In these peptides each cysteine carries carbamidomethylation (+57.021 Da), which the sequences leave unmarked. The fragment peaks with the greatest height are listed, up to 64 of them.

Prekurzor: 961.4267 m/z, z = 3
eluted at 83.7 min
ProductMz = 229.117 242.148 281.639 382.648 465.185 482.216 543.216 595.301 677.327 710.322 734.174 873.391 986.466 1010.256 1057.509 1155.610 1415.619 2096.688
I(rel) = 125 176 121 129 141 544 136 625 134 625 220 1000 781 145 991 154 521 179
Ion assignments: 482.216 = y3 +CFR, 595.301 = y4 +I, 710.322 = y5 +D, 873.391 = y6 +Y, 986.466 = y7 +L, 1057.509 = y8 +A, 1415.619 = y11 +DNE, 242.148 = b2 +QL, 465.185 = y3-NH3, 229.117 = int. VE
Call: QLVENTDETYCIDNEALYDICFR picked at isotope +1
Probability: 85%
Elemental formula: C123H185N31O45S2; Explained intensity: 82%; Measured neutral mass: 2881.258 Da (M+1 peak); Order not shown by the fragments: Q1-L2, V3-I12, D13-E15, C21-R23

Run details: The biological source of the sample is Homo sapiens. Conditions of this sample: strain: HCA2-hTert; material: primary fibroblasts; genotype: wild type; treatment: heavy SILAC labeling (13C6 Arg, 13C6 Lys); time: 4 days of labeling; medium: SILAC MEM with 15% dialyzed FBS; setting: confluent quiescent culture; fraction: 3. Fragmented by HCD.